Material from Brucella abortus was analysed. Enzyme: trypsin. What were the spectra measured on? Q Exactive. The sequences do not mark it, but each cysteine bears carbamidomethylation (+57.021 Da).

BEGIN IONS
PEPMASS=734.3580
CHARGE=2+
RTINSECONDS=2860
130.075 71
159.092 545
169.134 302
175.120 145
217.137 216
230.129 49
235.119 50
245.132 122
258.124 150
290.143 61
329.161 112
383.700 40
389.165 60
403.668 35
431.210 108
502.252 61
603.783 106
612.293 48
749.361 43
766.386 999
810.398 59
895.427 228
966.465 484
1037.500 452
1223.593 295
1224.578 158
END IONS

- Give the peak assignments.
  175.12: y1; 290.14: y2; 766.39: y6; 383.70: y6^2+; 895.43: y7; 966.47: y8; 1037.50: y9; 1223.59: y10; 612.29: y10^2+; 245.13: b2; 431.21: b3; 502.25: b4; 749.36: y6-NH3; 603.78: y10-NH3^2+; 217.14: a2; 230.13: int(WA-CO); 235.12: int(PH); 258.12: int(WA); 329.16: int(WAA); 389.17: int(MWA); 159.09: immonium W

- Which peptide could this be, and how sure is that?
  LMWAAEPHLEDR, very strong, 99%

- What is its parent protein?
  Cytochrome c1 (BruAb1_1530, Q57BX6), residues 253 to 264.

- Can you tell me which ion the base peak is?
  m/z 766.386, ion y6, the last 6 residues (PHLEDR), charge 1+.